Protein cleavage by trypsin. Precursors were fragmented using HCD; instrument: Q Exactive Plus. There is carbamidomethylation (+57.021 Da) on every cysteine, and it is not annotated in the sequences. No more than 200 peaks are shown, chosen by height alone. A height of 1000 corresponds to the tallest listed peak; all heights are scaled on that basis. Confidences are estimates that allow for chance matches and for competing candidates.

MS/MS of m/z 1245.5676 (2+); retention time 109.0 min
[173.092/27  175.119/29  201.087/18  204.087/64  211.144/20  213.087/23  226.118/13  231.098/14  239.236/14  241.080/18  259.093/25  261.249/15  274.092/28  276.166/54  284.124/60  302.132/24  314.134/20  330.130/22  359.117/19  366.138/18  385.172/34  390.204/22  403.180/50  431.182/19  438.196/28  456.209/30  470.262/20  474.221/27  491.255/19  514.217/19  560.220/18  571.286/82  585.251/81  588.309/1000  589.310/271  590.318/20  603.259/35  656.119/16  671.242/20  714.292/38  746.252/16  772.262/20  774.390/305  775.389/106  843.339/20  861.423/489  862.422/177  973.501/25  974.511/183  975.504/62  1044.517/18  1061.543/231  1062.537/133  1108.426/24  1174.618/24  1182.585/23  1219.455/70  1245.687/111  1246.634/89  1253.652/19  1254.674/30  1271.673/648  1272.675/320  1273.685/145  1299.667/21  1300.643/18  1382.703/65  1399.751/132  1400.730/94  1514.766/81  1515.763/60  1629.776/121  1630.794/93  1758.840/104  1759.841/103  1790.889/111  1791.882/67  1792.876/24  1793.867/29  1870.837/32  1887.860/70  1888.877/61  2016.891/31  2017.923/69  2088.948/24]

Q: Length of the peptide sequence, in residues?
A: A total of 22 residues.

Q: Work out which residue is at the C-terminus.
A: R, arginine.

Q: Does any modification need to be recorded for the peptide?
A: No reportable modification.

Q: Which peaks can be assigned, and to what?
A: 175.119 y(1) | 276.166 y(2) | 390.204 y(3) | 491.255 y(4) | 588.309 y(5) | 774.390 y(6) | 861.423 y(7) | 974.511 y(8) | 1061.543 y(9) | 1174.618 y(10) | 1271.673 y(11) | 1399.751 y(12) | 1514.766 y(13) | 1629.776 y(14) | 1758.840 y(15) | 1887.860 y(16) | 2016.891 y(17) | 173.092 b(2) | 302.132 b(3) | 403.180 b(4) | 474.221 b(5) | 603.259 b(6) | 1219.455 b(11) | 571.286 y(5)-NH3 | 1044.517 y(9)-NH3 | 1253.652 y(11)-H2O | 1382.703 y(12)-NH3 | 1870.837 y(16)-NH3 | 284.124 b(3)-H2O | 385.172 b(4)-H2O | 456.209 b(5)-H2O | 585.251 b(6)-H2O | 714.292 b(7)-H2O | 843.339 b(8)-H2O | 201.087 int AE | 211.144 int PL | 213.087 int TE-H2O | 226.118 int QP | 231.098 int TE | 241.080 int EE-H2O | 259.093 int EE | 330.130 int AEE | 359.117 int DDQ | 589.310 y(5) M+1 | 590.318 y(5) M+2 | 775.389 y(6) M+1 | 862.422 y(7) M+1 | 1272.675 y(11) M+1 | 1273.685 y(11) M+2 | 1515.763 y(13) M+1 | 1759.841 y(15) M+1 | 1888.877 y(16) M+1

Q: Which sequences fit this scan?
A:
1. ATETAEEEDDQPLSLSWPTNTR (very strong, 99%)

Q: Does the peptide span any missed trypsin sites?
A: The peptide contains none.

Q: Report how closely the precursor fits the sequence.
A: The computed m/z is 1245.5670; the error is therefore +0.5 ppm.